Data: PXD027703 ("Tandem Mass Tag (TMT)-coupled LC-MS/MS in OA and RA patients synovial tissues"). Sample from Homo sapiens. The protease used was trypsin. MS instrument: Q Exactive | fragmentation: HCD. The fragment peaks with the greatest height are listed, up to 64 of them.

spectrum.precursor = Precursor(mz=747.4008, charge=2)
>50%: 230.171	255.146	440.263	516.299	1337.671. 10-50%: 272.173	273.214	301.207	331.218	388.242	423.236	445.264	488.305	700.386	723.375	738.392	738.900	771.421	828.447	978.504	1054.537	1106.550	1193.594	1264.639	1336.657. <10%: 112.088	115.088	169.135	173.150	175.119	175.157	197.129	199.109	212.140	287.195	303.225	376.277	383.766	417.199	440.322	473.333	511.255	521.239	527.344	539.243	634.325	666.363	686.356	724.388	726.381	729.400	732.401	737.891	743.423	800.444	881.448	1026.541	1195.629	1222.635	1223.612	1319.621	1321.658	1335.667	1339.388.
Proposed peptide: (+229.16)-ASGAPSAGPEPAPR [almost certain, 99%]
Mods: a TMT 6/10/11-plex tag on the N-terminus
Calculated mass: 1492.7837 Da
Precursor mass error: +2.2 ppm
Cleavages seen: 11 of 13
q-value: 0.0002
Organism: Homo sapiens
Order taken from the database: P9-E10, P11-A12
Fragment assignments:
  440.263 y4
  230.171 intact tag
  255.146 y2-NH3
  516.299 b4
  978.504 y10
  1054.537 b10
  301.207 b1
  1193.594 y13
  445.264 b3
  488.305 a4
  828.447 b8
  771.421 b7
  273.214 a1
  1106.550 y12
  388.242 b2
  700.386 b6
  423.236 y4-NH3
  272.173 y2
  738.900 p-NH3++
  738.392 p-H2O++
  723.375 y7
  1026.541 a10
  881.448 y9
  743.423 a7
  666.363 y6
  175.119 y1
  112.088 Imm-R-NH3
  1222.635 b12
  800.444 a8